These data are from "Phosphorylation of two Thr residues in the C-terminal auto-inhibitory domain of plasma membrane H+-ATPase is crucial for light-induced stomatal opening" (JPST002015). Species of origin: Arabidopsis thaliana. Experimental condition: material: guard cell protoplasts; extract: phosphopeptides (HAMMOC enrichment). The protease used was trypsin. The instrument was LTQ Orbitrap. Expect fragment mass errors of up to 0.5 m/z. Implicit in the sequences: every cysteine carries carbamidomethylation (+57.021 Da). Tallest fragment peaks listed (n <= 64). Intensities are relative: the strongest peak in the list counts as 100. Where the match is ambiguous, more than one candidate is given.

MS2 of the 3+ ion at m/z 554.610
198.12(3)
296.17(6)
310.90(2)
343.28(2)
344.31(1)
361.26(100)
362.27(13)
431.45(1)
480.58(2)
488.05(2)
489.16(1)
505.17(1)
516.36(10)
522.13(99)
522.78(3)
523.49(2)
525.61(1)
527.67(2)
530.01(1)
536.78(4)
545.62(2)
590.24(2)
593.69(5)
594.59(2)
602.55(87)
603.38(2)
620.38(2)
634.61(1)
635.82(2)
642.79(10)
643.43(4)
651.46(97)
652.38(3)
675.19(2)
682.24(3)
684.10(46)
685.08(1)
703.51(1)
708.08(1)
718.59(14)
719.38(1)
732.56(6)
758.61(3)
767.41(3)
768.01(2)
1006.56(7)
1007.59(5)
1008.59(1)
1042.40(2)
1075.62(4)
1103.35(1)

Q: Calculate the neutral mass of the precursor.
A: 1660.808 Da, where the mass equals 3 times (m/z − 1.00728).

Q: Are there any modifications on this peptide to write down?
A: Yes, the peptide carries phosphorylation on S2.

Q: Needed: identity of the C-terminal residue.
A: Arginine, symbol R.

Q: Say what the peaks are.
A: 361.26 (y2), 590.24 (y4), 684.10 (y11^2+), 767.41 (y12^2+), 296.17 (b2), 620.38 (b5), 536.78 (b9^2+), 651.46 (b11^2+), 718.59 (y12-H3PO4^2+), 198.12 (b2-H3PO4), 488.05 (b9-H3PO4^2+), 602.55 (b11-H3PO4^2+), 642.79 (b11-H2O^2+ or b11-NH3^2+), 522.13 (precursor-H3PO4^3+), 362.27 (y2 isotope)

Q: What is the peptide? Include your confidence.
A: KS(ph)PARPEILNDWR 99%